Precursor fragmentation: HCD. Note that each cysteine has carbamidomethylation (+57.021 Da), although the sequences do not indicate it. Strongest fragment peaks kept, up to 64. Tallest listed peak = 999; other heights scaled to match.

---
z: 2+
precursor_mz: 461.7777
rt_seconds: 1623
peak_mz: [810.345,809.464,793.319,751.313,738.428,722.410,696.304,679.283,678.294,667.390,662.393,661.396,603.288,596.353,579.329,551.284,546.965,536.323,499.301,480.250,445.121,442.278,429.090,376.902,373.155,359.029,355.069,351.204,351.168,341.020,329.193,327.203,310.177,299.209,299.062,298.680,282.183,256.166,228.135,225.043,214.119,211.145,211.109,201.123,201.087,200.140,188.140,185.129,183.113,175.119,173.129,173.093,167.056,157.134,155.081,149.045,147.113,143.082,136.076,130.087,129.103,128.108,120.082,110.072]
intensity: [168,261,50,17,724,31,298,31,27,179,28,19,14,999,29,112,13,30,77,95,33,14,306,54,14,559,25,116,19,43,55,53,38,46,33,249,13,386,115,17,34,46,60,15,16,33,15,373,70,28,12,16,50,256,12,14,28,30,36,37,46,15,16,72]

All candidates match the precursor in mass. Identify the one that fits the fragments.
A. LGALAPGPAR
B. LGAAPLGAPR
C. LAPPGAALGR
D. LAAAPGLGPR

Selected: D, LAAAPGLGPR. Matched fragment ions of the b and y series: 2 for A, 2 for B, 5 for C and 12 for D.

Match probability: 99%
Fragment assignments:
143.082,AA internal
155.081,PG internal
157.134,a2
175.119,y1
185.129,b2
214.119,AAA internal
228.135,GLG internal
256.166,b3
298.680,y6^2
299.209,a4
327.203,b4
329.193,y3
442.278,y4
499.301,y5
579.329,y6-17
596.353,y6
667.390,y7
738.428,y8
809.464,y9